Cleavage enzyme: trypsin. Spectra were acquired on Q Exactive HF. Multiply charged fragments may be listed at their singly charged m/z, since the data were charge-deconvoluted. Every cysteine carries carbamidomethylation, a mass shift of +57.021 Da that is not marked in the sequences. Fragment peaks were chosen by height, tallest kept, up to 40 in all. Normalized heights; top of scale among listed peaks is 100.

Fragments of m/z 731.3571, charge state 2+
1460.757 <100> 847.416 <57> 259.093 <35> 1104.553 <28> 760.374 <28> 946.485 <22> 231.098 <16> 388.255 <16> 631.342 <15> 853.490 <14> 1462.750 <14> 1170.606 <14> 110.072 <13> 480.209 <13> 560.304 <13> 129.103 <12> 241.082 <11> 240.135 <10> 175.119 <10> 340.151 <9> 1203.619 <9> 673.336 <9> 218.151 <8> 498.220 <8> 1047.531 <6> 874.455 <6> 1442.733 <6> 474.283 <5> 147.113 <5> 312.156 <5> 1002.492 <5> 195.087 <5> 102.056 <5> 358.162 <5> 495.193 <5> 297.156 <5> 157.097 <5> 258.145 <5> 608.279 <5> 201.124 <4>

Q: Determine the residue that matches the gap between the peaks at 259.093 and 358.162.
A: A residue mass of 99.068, that of valine (V), matches the observed gap of 99.069.

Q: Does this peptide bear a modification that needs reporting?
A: Negative.

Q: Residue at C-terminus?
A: The residue is lysine (K).

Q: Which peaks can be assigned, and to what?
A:
- 147.113: y1 +K
- 218.151: y2 +A
- 388.255: y4 +GI
- 560.304: y6 +GD
- 631.342: y7 +A
- 847.416: y9 +SE
- 946.485: y10 +V
- 1047.531: y11 +T
- 1104.553: y12 +G
- 1203.619: y13 +V
- 259.093: b2 +EE
- 358.162: b3 +V
- 129.103: y1-H2O
- 201.124: y2-NH3
- 241.082: b2-H2O
- 340.151: b3-H2O
- 498.220: b5-H2O
- 102.056: a1
- 231.098: a2
- 157.097: int(VG)
- 240.135: int(VGT-H2O)
- 258.145: int(VGT)

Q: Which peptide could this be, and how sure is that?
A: EEVGTVSEAGDGIAK (0.99)